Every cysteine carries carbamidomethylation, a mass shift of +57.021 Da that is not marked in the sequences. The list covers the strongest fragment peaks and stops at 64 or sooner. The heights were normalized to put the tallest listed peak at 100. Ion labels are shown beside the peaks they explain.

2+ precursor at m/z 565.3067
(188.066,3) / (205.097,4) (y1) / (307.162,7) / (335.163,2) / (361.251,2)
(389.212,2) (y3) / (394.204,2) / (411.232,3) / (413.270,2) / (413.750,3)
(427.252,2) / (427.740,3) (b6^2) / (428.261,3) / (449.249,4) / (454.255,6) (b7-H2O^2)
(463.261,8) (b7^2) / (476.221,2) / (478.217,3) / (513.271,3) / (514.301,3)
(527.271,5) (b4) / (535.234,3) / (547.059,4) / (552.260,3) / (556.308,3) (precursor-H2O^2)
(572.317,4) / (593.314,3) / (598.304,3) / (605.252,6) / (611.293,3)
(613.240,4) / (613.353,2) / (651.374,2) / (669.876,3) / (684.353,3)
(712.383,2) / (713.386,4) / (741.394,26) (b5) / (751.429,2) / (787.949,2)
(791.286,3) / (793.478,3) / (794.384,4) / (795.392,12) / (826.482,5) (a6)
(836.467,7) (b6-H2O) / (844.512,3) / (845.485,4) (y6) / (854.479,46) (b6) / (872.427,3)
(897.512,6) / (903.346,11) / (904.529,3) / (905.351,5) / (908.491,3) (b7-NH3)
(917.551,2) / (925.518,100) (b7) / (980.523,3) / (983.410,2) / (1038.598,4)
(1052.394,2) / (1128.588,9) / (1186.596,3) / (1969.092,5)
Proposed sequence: FHLEK(+86.04)LAW
Est. probability: 90%
Chemical formula: C56H80N12O13
Mass error: +1.8 ppm
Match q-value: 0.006
Protein: Peroxisomal acyl-coenzyme A oxidase 2 (Acox2, Q9QXD1)
Organism: Mus musculus
Order not shown by the fragments: F1-H2, L3-E4

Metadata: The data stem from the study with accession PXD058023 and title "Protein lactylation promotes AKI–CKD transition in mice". The specimen is from Mus musculus. Experimental condition: material: kidney. For digestion, trypsin was used. For these measurements the instrument was timsTOF Pro. These are deconvoluted peaks, so an ion of higher charge, the precursor included, can appear at its 1+ m/z.